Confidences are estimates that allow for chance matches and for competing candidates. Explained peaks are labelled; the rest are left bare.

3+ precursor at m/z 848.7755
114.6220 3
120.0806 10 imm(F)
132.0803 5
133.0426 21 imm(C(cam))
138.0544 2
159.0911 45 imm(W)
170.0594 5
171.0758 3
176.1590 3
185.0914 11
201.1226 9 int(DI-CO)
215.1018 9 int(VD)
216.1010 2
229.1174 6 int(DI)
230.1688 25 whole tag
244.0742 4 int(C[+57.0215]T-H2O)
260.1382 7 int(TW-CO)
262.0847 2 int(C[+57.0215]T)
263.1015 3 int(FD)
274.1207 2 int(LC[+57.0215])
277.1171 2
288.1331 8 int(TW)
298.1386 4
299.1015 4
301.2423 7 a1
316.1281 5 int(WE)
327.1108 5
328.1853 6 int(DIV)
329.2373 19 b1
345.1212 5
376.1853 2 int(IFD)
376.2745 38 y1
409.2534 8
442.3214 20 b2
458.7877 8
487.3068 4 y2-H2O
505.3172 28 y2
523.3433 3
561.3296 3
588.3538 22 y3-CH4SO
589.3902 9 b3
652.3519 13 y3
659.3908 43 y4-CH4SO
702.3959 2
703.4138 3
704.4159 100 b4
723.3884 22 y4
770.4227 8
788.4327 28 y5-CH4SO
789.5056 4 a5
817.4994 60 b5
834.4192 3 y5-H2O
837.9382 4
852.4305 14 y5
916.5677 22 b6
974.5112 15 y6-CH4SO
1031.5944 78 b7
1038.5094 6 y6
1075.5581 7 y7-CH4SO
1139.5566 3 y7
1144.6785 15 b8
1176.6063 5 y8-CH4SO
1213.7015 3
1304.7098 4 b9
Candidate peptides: {"[+229.1629]-VIFDIVDLC[+57.0215]TTWEAM[+15.9949]EK[+229.1629]": "secure, 99%"}
Modifications: a TMT 6/10/11-plex tag on the N-terminus, carbamidomethylation on C9, oxidation on M15 and a TMT 6/10/11-plex tag on K17 | Elemental formula: C109[13C]8H184N22[15N]2O34S2 | Mass error: -0.4 ppm | Bond coverage: 16 of 16 | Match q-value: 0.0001

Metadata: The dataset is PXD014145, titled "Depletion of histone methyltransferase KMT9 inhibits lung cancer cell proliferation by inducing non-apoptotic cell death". Sample organism: Homo sapiens. Experimental condition: strain: A549; material: cells; time: 3 days after transfection; medium: DMEM with 10% fetal calf serum; mixed conditions: siControl and siKMT9alpha knock-down, 4 replicates each. Digestion enzyme: trypsin. Recorded with HCD fragmentation (instrument: Q Exactive).